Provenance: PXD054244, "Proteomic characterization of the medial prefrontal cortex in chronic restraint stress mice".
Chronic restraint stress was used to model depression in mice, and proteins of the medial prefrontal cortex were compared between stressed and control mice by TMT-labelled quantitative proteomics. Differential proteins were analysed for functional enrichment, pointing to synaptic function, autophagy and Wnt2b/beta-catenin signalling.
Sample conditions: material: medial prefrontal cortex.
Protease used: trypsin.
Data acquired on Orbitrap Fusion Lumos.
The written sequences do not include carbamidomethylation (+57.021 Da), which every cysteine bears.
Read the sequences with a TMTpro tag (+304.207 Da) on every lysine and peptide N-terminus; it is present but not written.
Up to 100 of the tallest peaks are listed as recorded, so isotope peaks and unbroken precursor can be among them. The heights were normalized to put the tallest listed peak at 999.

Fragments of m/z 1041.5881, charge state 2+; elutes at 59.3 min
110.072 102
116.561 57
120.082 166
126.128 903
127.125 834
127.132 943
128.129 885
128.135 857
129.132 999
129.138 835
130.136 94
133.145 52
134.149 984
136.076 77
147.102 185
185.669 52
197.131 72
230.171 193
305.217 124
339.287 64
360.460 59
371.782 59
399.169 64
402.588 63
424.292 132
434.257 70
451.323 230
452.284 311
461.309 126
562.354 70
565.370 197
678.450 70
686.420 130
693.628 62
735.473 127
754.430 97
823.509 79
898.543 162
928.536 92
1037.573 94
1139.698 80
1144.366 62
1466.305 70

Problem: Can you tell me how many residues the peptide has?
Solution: The peptide is 12 residues long.

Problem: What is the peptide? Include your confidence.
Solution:
* FLLGYFPWDSTK (prob. 99%)

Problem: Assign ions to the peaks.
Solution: 451.32 y1+, 754.43 y4+, 1037.57 y6+, 452.28 b1+, 565.37 b2+, 678.45 b3+, 735.47 b4+, 898.54 b5+, 424.29 a1+, 399.17 int PWD, 120.08 imm. F, 136.08 imm. Y, 305.22 whole tag, 126.13 reporter ion, 127.13 reporter ion, 127.13 reporter ion, 128.13 reporter ion, 128.14 reporter ion, 129.13 reporter ion, 129.14 reporter ion, 130.14 reporter ion, 133.15 reporter ion, 134.15 reporter ion